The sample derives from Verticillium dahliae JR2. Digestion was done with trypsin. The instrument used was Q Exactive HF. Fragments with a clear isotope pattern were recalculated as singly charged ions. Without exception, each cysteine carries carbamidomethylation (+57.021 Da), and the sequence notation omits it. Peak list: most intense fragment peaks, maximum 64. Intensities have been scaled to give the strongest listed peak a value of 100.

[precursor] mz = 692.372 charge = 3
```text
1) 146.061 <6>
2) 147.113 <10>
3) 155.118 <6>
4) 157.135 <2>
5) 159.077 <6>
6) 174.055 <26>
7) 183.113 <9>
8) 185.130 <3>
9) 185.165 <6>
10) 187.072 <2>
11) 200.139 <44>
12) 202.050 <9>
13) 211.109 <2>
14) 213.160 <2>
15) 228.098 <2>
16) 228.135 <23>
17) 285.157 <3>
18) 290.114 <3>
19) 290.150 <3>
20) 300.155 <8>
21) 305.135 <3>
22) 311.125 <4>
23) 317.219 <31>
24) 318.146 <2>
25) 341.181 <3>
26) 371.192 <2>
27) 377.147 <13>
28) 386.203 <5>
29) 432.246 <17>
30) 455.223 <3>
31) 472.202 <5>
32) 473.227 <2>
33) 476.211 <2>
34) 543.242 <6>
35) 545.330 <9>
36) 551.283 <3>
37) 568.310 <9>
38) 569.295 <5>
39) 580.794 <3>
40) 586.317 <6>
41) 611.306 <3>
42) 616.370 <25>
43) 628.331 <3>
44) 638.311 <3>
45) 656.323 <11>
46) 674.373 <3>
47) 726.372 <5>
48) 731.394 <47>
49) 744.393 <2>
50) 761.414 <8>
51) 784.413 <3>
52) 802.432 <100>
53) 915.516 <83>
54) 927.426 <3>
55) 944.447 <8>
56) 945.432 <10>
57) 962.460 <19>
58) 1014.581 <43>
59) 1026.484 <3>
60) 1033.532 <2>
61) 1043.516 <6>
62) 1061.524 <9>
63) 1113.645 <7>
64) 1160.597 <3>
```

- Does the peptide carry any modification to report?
  Yes, it carries dioxidation on W9.

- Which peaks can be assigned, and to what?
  {"y1": 147.113, "y3": 317.219, "y4": 432.246, "y5": 545.330, "y6": 616.370, "y7": 731.394, "y8": 802.432, "y9": 915.516, "y10": 1014.581, "y11": 1113.645, "b2": 228.135, "b3": 285.157, "b4": 386.203, "b6": 586.317, "b8": 744.393, "b9": 962.460, "b10": 1061.524, "b11": 1160.597, "y8-H2O": 784.413, "b2-NH3": 211.109, "b5-H2O": 455.223, "b6-H2O": 568.310, "b6-NH3": 569.295, "b7-NH3": 656.323, "b8-H2O": 726.372, "b9-H2O": 944.447, "b9-NH3": 945.432, "b10-H2O": 1043.516, "a2": 200.139, "a10": 1033.532, "int. LA-CO": 157.135, "int. GT": 159.077, "int. LA": 185.130, "int. VL-CO": 185.165, "int. AD": 187.072, "int. VL": 213.160, "int. AW[Dioxidation]": 290.114, "int. W[Dioxidation]V-CO": 290.150, "int. LAD": 300.155, "int. W[Dioxidation]V": 318.146, "int. LADA": 371.192, "int. SAW[Dioxidation]": 377.147, "int. SAW[Dioxidation]V": 476.211}

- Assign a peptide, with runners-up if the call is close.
  NLGTSISAW[Dioxidation]VVLADALDGIK
Estimated confidence: probable, 90%

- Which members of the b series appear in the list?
  b2, b3, b4, b6, b8, b9, b10 and b11.

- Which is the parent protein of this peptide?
  Fumarylacetoacetase (BJF96_g5660, A0AA44WKB7), residues 267 to 286.

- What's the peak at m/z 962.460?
  Peak at m/z 962.460, assigned b9: the first 9 residues (NLGTSISAW), charge 1+.

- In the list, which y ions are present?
  y1, y3, y4, y5, y6, y7, y8, y9, y10 and y11.